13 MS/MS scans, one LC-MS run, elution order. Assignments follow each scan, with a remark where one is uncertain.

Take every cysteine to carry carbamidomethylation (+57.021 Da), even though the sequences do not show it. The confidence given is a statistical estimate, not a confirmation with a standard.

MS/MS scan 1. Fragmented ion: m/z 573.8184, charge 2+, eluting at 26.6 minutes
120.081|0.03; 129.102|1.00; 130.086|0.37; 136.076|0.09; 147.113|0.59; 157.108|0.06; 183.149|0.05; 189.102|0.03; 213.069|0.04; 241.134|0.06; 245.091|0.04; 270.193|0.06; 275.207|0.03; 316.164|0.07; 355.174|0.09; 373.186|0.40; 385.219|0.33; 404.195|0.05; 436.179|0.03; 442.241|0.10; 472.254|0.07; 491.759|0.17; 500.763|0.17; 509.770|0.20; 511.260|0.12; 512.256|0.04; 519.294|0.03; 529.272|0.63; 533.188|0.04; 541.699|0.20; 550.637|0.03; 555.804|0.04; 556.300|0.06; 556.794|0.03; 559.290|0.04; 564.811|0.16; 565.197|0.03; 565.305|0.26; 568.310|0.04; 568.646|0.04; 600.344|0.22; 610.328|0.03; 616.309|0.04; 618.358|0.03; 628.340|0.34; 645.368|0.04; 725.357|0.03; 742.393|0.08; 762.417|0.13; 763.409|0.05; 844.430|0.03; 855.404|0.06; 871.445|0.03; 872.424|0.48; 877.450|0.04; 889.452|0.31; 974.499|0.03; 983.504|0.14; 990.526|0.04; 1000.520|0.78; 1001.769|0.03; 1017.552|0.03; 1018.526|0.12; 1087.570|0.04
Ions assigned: 120.08 imm F | 129.10 y1-H2O | 130.09 y1-NH3 | 147.11 y1 | 245.09 int(D[-18.0106]F) | 270.19 b2 | 275.21 y2 | 373.19 int(D[-18.0106]FK) | 385.22 b3 | 442.24 b4 | 472.25 int(VD[-18.0106]FK) | 491.76 b9-H2O++ | 500.76 b9++ | 511.26 b5-H2O | 519.29 y4 | 529.27 b5 | 564.81 p-H2O++ | 565.31 p-NH3++ | 600.34 y5-H2O | 610.33 b6-H2O | 618.36 y5 | 628.34 b6 | 725.36 b7 | 762.42 y7 | 844.43 a8 | 855.40 b8-NH3 | 872.42 b8 | 877.45 y8 | 983.50 b9-NH3 | 990.53 y9 | 1000.52 b9
Matches:
1. RLDGSVD[-18.0106]FKK (confidence 90%)

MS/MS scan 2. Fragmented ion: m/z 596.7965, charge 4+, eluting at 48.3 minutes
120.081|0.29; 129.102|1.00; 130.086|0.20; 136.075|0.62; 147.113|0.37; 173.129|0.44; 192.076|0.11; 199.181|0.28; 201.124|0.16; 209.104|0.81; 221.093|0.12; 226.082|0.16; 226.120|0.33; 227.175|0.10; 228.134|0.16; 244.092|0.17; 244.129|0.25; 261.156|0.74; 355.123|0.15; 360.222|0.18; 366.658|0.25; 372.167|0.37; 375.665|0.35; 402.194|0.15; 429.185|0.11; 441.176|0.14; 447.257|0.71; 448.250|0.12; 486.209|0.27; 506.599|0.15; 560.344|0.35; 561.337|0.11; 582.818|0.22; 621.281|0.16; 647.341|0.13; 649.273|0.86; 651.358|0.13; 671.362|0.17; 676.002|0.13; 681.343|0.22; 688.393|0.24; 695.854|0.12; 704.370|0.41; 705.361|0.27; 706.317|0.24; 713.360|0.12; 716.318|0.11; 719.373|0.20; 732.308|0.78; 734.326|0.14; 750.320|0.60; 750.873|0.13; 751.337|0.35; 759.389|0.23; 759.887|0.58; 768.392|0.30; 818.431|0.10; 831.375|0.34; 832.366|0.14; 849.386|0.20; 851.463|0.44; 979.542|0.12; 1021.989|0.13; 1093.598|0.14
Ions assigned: no ion series assigned
Matches: no peptide assigned

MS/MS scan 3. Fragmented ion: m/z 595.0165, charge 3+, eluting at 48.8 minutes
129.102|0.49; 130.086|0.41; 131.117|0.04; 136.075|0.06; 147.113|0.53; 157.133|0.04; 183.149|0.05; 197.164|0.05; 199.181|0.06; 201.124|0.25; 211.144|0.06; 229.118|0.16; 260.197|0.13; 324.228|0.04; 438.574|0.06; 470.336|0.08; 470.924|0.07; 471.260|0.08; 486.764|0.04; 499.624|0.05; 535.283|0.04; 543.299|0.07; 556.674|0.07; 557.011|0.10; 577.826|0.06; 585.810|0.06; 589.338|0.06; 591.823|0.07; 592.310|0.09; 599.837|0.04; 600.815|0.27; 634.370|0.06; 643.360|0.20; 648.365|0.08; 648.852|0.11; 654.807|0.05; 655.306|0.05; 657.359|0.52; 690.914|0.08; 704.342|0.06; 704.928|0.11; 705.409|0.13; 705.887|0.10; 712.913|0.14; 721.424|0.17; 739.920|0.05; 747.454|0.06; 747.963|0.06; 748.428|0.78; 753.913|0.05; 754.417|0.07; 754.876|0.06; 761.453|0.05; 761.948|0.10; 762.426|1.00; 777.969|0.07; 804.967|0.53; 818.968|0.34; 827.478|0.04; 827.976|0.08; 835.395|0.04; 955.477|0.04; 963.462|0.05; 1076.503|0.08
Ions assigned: 129.10 y1-H2O | 130.09 y1-NH3 | 147.11 y1 | 183.15 int(LP-CO) | 201.12 a2 | 211.14 int(LP) | 229.12 b2 | 260.20 y2 | 324.23 int(LLP) | 470.34 y4 | 556.67 y14+++ | 557.01 y14+++ isotope | 589.34 p-NH3+++ | 592.31 b10-NH3++ | 600.82 b10++ | 648.85 b11-NH3++ | 657.36 b11++ | 705.89 b12++ | 712.91 y12-NH3++ | 721.42 y12++ | 753.91 b13-NH3++ | 754.42 b13-NH3++ isotope | 762.43 b13++ | 777.97 y13++ | 818.97 b14++
Matches:
1. DLLPSRD[-18.0106]RQHLPLIK (confidence 45%)
2. DLLPS[-18.0106]RDRQHLPLIK (confidence 40%)
3. other (confidence 15%)

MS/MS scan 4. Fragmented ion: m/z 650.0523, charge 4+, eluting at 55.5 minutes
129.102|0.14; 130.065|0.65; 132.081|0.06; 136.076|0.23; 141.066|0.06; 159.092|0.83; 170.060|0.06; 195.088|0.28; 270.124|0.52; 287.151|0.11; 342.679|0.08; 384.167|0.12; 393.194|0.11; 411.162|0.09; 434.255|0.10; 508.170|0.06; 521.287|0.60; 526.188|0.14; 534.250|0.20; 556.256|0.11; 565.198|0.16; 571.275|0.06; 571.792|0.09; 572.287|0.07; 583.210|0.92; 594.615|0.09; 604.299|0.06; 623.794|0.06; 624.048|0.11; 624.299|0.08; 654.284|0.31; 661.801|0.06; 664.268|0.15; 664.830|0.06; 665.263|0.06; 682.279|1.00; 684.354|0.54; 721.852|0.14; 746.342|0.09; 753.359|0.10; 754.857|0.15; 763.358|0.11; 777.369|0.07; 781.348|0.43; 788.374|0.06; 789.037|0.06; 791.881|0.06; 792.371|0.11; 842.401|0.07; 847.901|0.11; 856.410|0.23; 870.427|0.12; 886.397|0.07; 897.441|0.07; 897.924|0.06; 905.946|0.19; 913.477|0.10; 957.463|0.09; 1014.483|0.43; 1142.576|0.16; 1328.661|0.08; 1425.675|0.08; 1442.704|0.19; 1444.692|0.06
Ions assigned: no ion series assigned
Matches: not identified

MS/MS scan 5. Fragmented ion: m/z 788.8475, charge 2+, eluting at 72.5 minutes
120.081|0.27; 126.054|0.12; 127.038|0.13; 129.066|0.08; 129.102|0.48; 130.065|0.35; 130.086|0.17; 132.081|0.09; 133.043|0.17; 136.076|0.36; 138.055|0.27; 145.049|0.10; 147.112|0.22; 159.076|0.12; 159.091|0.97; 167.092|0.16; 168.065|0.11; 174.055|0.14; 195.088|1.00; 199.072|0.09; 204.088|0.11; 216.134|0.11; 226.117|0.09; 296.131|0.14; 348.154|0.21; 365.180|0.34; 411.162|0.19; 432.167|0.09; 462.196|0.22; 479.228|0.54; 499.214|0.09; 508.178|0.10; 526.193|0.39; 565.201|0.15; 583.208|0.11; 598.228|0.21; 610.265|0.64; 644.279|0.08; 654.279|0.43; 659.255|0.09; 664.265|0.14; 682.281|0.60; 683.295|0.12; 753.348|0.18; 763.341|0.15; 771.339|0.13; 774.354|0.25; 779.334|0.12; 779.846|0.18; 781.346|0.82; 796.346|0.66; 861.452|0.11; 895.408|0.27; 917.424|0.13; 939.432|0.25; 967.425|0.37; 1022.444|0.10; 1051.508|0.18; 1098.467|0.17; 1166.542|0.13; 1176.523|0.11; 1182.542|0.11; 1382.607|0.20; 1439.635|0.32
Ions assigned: 129.10 y1-H2O | 130.09 y1-NH3 | 147.11 y1 | 159.08 int(GT) | 159.09 imm W | 167.09 a2 | 195.09 b2 | 296.13 b3 | 348.15 y2-NH3 | 365.18 y2 | 411.16 b4 | 432.17 int(WMN) | 462.20 y3-NH3 | 479.23 y3 | 508.18 b5-H2O | 526.19 b5 | 565.20 b6-H2O | 583.21 b6 | 610.27 y4 | 654.28 a7 | 664.27 b7-H2O | 682.28 b7 | 683.30 y11-NH3++ | 753.35 a8 | 763.34 b8-H2O | 779.85 p-H2O++ | 781.35 b8 | 796.35 y5 | 895.41 y6 | 939.43 a9 | 967.43 b9 | 1051.51 y8 | 1098.47 b10 | 1166.54 y9 | 1382.61 y11 | 1439.64 y12
Matches:
1. HGTDDGVVWMNW[+31.9898]K (confidence 90%)

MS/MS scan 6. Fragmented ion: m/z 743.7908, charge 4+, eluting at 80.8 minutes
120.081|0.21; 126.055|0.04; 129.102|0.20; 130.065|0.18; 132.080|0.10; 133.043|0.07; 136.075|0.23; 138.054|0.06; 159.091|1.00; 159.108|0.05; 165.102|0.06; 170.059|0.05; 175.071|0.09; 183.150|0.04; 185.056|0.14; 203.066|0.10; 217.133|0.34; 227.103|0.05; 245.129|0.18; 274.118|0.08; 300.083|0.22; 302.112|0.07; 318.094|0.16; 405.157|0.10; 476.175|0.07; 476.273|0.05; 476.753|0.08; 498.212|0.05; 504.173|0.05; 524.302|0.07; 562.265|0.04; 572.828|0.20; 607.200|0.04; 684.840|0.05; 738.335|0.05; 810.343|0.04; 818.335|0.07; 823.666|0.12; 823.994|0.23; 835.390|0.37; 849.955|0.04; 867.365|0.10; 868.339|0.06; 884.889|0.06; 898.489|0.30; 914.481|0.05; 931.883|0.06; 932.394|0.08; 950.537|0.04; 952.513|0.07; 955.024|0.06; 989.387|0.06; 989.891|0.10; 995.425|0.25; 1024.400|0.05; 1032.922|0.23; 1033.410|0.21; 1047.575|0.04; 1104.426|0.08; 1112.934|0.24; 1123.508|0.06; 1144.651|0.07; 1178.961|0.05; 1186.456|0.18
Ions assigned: 120.08 imm F | 129.10 y1-H2O | 133.04 imm C(cam) | 136.08 imm Y | 159.09 imm W | 175.07 a2 | 185.06 b2-H2O | 203.07 b2 | 217.13 int(PF-CO) | 245.13 int(PF) | 274.12 int(DW-CO) | 300.08 b3-H2O | 302.11 int(DW) | 318.09 b3 | 405.16 int(PFC) | 476.18 a4 | 498.21 y8++ | 504.17 b4 | 562.27 y9++ | 738.34 y6 | 823.67 y19+++ | 823.99 y19+++ isotope | 835.39 y7 | 867.37 y13++ | 931.88 y14++ | 989.39 y15++ | 989.89 y15++ isotope | 995.43 y8 | 1024.40 y16-NH3++ | 1032.92 y16++ | 1104.43 y17-NH3++ | 1112.93 y17++ | 1123.51 y9 | 1186.46 y18++
Matches:
1. DSDWPFCSDEDW[+31.9898]NYKCPSGCRMK (confidence 85%)
2. other (confidence 15%)

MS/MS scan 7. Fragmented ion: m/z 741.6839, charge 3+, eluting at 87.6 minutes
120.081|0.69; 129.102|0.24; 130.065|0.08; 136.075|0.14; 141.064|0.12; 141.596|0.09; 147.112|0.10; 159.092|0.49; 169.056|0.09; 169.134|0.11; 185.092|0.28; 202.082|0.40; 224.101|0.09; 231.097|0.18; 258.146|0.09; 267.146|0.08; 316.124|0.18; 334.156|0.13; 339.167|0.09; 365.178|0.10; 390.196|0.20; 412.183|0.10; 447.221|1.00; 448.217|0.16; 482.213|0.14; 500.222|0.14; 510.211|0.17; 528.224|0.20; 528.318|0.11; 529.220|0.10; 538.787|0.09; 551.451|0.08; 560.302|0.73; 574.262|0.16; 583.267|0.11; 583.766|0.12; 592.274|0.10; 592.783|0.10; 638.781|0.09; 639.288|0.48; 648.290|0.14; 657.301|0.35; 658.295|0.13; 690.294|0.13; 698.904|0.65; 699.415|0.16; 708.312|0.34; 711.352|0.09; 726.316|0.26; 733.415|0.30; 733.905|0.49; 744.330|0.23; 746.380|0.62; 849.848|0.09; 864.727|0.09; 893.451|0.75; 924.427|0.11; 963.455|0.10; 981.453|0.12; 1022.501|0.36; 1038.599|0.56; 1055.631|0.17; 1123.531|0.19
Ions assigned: 120.08 imm F | 129.10 y1-H2O | 147.11 y1 | 159.09 imm W | 185.09 int(SP) | 231.10 int(TE) | 258.15 y2-H2O | 267.15 int(H[+15.9949]L) | 316.12 b3-H2O | 334.16 int(FW) | 365.18 y6-NH3++ | 390.20 y3 | 412.18 b8-H2O++ | 447.22 y4 | 500.22 b10++ | 560.30 y5 | 592.27 b12-H2O++ | 639.29 b6-H2O | 657.30 b6 | 726.32 b7-H2O | 744.33 b7 | 746.38 y6 | 893.45 y7 | 924.43 b9-H2O | 981.45 b10-H2O | 1022.50 y8 | 1123.53 y9
Matches:
1. EGFGH[+15.9949]LSPTGTTEFWLGNEK (confidence 25%)
2. other (confidence 75%)

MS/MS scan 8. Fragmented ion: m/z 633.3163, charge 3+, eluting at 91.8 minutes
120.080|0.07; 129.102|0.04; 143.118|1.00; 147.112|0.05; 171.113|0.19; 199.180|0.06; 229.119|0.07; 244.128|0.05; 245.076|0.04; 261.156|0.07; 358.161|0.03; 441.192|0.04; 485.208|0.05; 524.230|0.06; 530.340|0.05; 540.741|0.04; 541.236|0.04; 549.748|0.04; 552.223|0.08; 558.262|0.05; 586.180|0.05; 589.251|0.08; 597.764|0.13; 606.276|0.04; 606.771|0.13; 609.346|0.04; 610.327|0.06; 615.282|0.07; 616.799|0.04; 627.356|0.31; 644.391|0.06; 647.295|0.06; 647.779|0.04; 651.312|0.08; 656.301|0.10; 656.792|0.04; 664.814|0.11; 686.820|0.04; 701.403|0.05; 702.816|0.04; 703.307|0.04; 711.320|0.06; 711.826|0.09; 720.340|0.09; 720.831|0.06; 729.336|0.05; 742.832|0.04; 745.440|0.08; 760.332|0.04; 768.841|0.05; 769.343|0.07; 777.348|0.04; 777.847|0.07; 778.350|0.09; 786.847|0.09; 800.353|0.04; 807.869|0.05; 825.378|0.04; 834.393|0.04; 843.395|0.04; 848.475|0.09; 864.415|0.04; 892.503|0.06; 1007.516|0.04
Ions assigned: 120.08 imm F | 129.10 y1-H2O | 143.12 a2 | 147.11 y1 | 171.11 b2 | 229.12 int(EV) | 244.13 y2-NH3 | 261.16 y2 | 530.34 y4 | 616.80 y10-NH3++ | 627.36 y5-NH3 | 644.39 y5 | 745.44 y6 | 807.87 y13++ | 864.42 y14++ | 892.50 y7 | 1007.52 y8
Matches:
1. GLIDEVNQDFTNRINK + a sodium ion in place of a proton (+21.982 Da) (site open) (confidence 90%)

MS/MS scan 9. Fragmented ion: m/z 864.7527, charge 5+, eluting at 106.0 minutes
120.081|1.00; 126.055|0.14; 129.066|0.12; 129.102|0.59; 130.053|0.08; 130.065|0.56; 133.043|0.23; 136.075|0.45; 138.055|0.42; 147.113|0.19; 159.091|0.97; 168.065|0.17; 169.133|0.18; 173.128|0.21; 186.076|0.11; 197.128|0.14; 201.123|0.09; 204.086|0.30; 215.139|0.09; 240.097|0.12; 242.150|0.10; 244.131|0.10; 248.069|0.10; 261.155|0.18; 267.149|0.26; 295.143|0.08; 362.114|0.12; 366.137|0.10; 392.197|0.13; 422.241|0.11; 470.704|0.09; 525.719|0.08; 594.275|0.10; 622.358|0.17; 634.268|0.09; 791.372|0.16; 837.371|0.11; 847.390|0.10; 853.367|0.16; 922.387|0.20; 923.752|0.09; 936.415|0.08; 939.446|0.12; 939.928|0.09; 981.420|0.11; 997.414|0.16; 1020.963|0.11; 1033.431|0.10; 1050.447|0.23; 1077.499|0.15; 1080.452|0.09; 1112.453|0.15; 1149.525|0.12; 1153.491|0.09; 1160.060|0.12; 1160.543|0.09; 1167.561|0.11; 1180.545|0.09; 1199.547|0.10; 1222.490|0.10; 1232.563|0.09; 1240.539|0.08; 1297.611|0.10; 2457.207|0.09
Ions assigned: 120.08 imm F | 129.10 y1-H2O | 133.04 imm C(cam) | 147.11 y1 | 159.09 imm W | 244.13 y2-NH3 | 261.16 y2 | 267.15 a2 | 295.14 b2 | 392.20 y3 | 470.70 y7++ | 525.72 b9++ | 634.27 b11-NH3++ | 853.37 y6 | 922.39 b8 | 997.41 y8 | 1033.43 b9-NH3 | 1050.45 b9 | 1112.45 y9 | 1222.49 y10-H2O
Matches:
1. FFTSHNGMQFSTWDNDNDKFEGNCAEQDGSGW[+31.9898]WMNK (confidence 20%)
2. FFTSHNGMQFSTWDNDNDKFEGNCAEQDGSGWW[+31.9898]MNK (confidence 20%)
3. other (confidence 60%)

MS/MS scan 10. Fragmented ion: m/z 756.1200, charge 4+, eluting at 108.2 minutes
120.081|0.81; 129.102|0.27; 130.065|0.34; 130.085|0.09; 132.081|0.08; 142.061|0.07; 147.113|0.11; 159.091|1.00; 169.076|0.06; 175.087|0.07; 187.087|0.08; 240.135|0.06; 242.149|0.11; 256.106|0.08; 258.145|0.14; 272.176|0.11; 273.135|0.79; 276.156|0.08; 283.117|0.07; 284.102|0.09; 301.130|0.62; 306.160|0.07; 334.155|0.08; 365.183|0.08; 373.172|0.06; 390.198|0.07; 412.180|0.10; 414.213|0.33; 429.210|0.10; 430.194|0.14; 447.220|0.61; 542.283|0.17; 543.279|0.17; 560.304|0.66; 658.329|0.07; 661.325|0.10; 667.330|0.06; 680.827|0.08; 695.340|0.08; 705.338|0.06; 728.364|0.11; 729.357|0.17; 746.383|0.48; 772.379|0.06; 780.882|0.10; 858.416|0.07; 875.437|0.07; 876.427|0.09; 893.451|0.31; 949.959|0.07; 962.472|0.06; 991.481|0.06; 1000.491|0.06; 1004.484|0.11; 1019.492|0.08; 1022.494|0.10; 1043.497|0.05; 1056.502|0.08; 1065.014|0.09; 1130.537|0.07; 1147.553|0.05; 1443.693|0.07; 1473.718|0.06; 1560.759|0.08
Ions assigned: 120.08 imm F | 129.10 y1-H2O | 130.09 y1-NH3 | 147.11 y1 | 159.09 imm W | 187.09 y3-NH3++ | 242.15 int(IQ) | 258.15 y2-H2O | 273.14 a2 | 276.16 y2 | 283.12 b2-H2O | 284.10 b2-NH3 | 301.13 b2 | 306.16 int(FW-CO) | 334.16 int(FW) | 365.18 y6-NH3++ | 373.17 y3-NH3 | 390.20 y3 | 414.21 b3 | 429.21 y4-H2O | 430.19 y4-NH3 | 447.22 y4 | 543.28 y5-NH3 | 560.30 y5 | 667.33 b18+++ | 680.83 b11++ | 705.34 b5 | 729.36 y6-NH3 | 746.38 y6 | 780.88 b13++ | 875.44 y7-H2O | 876.43 y7-NH3 | 893.45 y7 | 949.96 b17++ | 962.47 b7 | 991.48 b18-H2O++ | 1000.49 b18++ | 1004.48 y8-H2O | 1019.49 b8 | 1022.49 y8 | 1056.50 b19-NH3++ | 1065.01 b19++ | 1443.69 y13-H2O | 1473.72 b12 | 1560.76 b13
Matches:
1. NWIQYKEGFGHLSPTGT[-18.0106]TEFWLGNEK (confidence 40%)
2. NWIQYKEGFGHLSPT[-18.0106]GTTEFWLGNEK (confidence 40%)
3. NWIQYKEGFGHLSPTGTT[-18.0106]EFWLGNEK (confidence 10%)

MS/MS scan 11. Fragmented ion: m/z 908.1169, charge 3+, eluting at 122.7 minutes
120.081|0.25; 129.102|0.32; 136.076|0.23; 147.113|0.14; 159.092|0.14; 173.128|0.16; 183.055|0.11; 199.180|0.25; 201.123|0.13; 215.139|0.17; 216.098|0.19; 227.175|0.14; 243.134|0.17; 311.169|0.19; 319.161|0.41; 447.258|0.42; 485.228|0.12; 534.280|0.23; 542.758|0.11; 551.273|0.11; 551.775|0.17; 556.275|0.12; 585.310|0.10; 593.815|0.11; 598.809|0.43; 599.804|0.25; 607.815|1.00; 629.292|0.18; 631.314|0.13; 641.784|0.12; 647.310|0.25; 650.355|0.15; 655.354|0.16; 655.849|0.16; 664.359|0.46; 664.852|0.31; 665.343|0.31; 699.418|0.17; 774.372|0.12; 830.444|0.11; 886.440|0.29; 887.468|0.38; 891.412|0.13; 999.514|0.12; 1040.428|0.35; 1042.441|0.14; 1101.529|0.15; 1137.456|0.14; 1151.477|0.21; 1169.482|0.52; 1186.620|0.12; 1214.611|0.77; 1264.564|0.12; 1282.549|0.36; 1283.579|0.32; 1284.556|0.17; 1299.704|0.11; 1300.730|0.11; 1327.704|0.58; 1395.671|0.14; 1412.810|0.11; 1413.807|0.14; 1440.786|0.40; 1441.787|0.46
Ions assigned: 129.10 y1-H2O | 147.11 y1 | 159.09 imm W | 173.13 a2 | 199.18 int(LL-CO) | 201.12 b2 | 215.14 int(LT) | 216.10 int(SQ) | 227.18 int(LL) | 243.13 int(EL) | 311.17 b3-H2O | 319.16 y3 | 447.26 y4 | 534.28 b10-H2O++ | 598.81 b11-H2O++ | 607.82 b11++ | 641.78 y10++ | 647.31 y5-H2O | 655.35 b12-H2O++ | 655.85 b12-NH3++ | 664.36 b12++ | 699.42 b6 | 830.44 b7 | 887.47 b8 | 1040.43 y8 | 1151.48 y9-H2O | 1169.48 y9 | 1186.62 a11 | 1214.61 b11 | 1264.56 y10-H2O | 1282.55 y10 | 1299.70 a12 | 1327.70 b12 | 1395.67 y11 | 1440.79 b13 | 1441.79 b13 isotope
Matches:
1. ISQLTRMGPTELLIEMEDW[+31.9898]KGDK (confidence 85%)
2. other (confidence 15%)

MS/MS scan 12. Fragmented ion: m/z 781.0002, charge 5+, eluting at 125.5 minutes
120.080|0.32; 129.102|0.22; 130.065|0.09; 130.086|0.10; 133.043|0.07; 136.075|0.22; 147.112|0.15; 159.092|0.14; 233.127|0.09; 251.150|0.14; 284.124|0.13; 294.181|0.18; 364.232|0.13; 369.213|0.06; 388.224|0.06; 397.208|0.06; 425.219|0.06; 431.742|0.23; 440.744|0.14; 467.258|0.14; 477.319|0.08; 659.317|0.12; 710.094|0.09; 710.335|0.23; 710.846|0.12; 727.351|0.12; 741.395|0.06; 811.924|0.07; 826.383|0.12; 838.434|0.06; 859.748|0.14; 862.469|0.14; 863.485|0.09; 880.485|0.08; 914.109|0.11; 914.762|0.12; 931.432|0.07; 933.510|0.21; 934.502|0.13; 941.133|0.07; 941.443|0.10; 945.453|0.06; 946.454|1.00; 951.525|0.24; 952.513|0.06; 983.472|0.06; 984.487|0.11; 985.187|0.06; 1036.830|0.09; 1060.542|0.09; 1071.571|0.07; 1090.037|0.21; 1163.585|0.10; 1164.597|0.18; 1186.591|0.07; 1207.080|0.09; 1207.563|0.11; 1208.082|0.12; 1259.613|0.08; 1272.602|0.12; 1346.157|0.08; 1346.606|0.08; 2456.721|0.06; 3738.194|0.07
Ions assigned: 120.08 imm F | 129.10 y1-H2O | 130.09 y1-NH3 | 136.08 imm Y | 147.11 y1 | 159.09 imm W | 251.15 b2 | 294.18 y2 | 364.23 b3 | 369.21 int(SAIP) | 388.22 b7-H2O++ | 425.22 y3 | 431.74 b8-H2O++ | 440.74 b8++ | 467.26 b9-H2O++ | 477.32 b4 | 659.32 y5 | 826.38 y14++ | 859.75 y22+++ | 862.47 b8-H2O | 880.49 b8 | 914.11 y23+++ | 933.51 b9-H2O | 934.50 b9-NH3 | 946.45 y24+++ | 951.53 b9 | 1036.83 y27+++ | 1272.60 y11-H2O
Matches:
1. IHLISTQSAIPYALRVELEDW[+3.9949]NGRTSTADYAMFK (confidence 35%)
2. other (confidence 65%)

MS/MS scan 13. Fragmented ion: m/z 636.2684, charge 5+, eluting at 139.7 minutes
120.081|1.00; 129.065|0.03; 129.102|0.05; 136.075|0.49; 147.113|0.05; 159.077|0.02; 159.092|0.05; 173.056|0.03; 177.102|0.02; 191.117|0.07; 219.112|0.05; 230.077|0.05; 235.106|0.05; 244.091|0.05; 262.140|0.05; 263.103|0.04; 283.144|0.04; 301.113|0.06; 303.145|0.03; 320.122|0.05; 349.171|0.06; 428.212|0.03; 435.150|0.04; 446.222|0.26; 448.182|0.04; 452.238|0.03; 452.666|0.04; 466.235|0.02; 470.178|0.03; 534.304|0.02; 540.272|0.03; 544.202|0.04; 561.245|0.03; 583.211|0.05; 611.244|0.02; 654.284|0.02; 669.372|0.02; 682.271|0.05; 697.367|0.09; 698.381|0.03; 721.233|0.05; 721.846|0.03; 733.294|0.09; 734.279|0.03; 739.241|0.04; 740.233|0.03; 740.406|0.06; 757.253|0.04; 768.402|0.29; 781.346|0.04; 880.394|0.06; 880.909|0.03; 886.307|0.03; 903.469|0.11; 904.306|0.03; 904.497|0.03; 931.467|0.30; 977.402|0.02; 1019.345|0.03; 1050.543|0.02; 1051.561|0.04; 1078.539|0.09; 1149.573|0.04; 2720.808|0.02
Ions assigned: 120.08 imm F | 129.07 int(AG) | 129.10 y1-H2O | 136.08 imm Y | 147.11 y1 | 173.06 int(GD) | 191.12 int(FA-CO) | 219.11 int(FA) | 230.08 int(GGD) | 235.11 int(YA) | 244.09 int(GDA) | 262.14 y2 | 263.10 int(FD) | 301.11 int(AGGD) | 303.15 b2-NH3 | 320.12 int(FDG) | 349.17 y3 | 428.21 y4-H2O | 435.15 int(DGFD) | 446.22 y4 | 452.67 y8++ | 466.24 b7++ | 534.30 b4 | 561.25 y5 | 669.37 a5 | 697.37 b5 | 739.24 y7-H2O | 740.23 y7-NH3 | 740.41 a6 | 757.25 y7 | 768.40 b6 | 886.31 y8-H2O | 903.47 a7 | 931.47 b7 | 1019.35 y9 | 1050.54 a8 | 1078.54 b8 | 1149.57 b9
Matches:
1. YRLTYAYFAGGDAGDAFDGFDFGDDPSDK and an aluminium ion in place of three protons (+23.958 Da), position not fixed by the fragments (confidence 90%)

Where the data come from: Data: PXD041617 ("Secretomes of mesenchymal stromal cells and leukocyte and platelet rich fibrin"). Sample source (organism): Homo sapiens. Conditioned media (48 h supplement-free culture or L-PRF), 3 kDa ultrafiltration, BCA assay, 10 µg protein trypsin digested; 0.5 µg peptides on Ultimate 3000 nano-LC with Orbitrap Exploris 480, label-free quantitation. Sample details: material: L-PRF conditioned medium; extract: conditioned medium, 3 kDa ultrafiltration. The enzyme used for digestion was trypsin. The method of fragmentation was HCD.